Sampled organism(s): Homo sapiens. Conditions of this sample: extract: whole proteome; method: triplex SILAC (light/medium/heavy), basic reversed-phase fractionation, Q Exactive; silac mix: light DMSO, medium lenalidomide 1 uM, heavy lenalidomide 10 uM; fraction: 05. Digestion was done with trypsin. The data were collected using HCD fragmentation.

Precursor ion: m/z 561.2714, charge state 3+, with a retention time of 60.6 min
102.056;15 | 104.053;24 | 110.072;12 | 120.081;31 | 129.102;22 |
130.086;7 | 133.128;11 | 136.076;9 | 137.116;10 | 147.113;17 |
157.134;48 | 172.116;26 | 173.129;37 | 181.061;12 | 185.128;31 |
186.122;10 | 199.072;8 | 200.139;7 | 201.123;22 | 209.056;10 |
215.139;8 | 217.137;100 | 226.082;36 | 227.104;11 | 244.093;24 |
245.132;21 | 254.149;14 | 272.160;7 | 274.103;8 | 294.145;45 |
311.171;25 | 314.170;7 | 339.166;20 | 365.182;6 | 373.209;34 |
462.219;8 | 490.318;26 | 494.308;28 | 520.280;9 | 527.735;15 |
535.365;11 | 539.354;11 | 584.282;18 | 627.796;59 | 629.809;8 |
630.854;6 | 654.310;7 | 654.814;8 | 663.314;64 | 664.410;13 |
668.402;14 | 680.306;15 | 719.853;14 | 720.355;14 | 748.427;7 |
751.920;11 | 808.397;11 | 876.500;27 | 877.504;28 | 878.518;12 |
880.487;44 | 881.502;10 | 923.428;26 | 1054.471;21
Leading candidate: ENIASLMDKC[Carbamidomethyl]FPEK (prob. 0.99)
PTMs: carbamidomethylation on C10; Chemical formula: C72H116N18O24S2; Stretches of unproven order: E1-N2, P12-E13
Ion assignments: 102.06 (a1); 104.05 (M immonium); 120.08 (F immonium); 129.10 (y1-H2O); 130.09 (y1-NH3); 147.11 (y1); 226.08 (b2-H2O); 244.09 (b2); 254.15 (int(IAS-H2O)); 272.16 (int(IAS)); 339.17 (b3-H2O); 373.21 (y3); 462.22 (y7++); 520.28 (y4); 527.74 (y8++); 584.28 (y9++); 627.80 (y10++); 654.31 (y11-H2O++); 654.81 (y11-H2O++ iso1); 663.31 (y11++); 680.31 (y5); 719.85 (y12++); 720.36 (y12++ iso1); 808.40 (y6); 923.43 (y7); 1054.47 (y8)